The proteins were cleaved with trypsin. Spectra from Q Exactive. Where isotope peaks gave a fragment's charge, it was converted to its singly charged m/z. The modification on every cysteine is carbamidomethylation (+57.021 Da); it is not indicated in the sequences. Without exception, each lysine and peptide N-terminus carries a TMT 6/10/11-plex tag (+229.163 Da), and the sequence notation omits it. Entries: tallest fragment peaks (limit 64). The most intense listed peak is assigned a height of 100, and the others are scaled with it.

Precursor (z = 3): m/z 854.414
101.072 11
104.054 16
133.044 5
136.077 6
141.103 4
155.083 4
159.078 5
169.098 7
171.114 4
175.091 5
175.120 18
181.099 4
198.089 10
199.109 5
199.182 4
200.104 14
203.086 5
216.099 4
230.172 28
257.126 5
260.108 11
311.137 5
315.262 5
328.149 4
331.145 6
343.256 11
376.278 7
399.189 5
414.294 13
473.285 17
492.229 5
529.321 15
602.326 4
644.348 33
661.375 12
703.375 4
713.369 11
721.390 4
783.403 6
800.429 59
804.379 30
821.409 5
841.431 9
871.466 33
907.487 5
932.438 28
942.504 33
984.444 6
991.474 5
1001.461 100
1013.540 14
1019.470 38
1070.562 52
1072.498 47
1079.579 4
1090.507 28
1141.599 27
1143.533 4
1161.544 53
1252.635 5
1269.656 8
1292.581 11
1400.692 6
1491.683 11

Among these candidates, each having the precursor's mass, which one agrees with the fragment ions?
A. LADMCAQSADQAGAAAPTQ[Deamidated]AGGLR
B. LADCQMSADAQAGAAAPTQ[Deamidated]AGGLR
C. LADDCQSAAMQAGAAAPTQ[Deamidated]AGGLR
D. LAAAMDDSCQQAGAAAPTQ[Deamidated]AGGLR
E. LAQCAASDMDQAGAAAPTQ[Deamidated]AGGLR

It's C: LADDCQSAAMQAGAAAPTQ[Deamidated]AGGLR. Matched fragment ions of the b and y series: 17 for A, 16 for B, 23 for C, 15 for D and 15 for E.

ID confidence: 99%
Matched peaks: 101.072 -> imm. Q; 104.054 -> imm. M; 133.044 -> imm. C(cam); 141.103 -> int AP-CO; 159.078 -> int SA; 169.098 -> int AP; 171.114 -> int GL; 175.091 -> int AM-CO; 175.120 -> y1; 181.099 -> int PT-H2O; 198.089 -> int QS-H2O; 199.109 -> int PT; 200.104 -> int QA; 203.086 -> int AM; 216.099 -> int QS; 230.172 -> whole tag; 257.126 -> int QAG; 260.108 -> int MQ; 315.262 -> a1; 328.149 -> int PTQ[Deamidated]; 331.145 -> int AMQ; 343.256 -> b1; 399.189 -> int APTQ[Deamidated]; 414.294 -> b2; 473.285 -> y5; 529.321 -> b3; 602.326 -> y6; 644.348 -> b4; 703.375 -> y7; 783.403 -> y8-NH3; 800.429 -> y8; 804.379 -> b5; 871.466 -> y9; 932.438 -> b6; 942.504 -> y10; 991.474 -> a7; 1001.461 -> b7-H2O; 1013.540 -> y11; 1019.470 -> b7; 1070.562 -> y12; 1072.498 -> b8-H2O; 1090.507 -> b8; 1141.599 -> y13; 1143.533 -> b9-H2O; 1161.544 -> b9; 1252.635 -> y14-NH3; 1269.656 -> y14; 1292.581 -> b10; 1400.692 -> y15; 1491.683 -> b12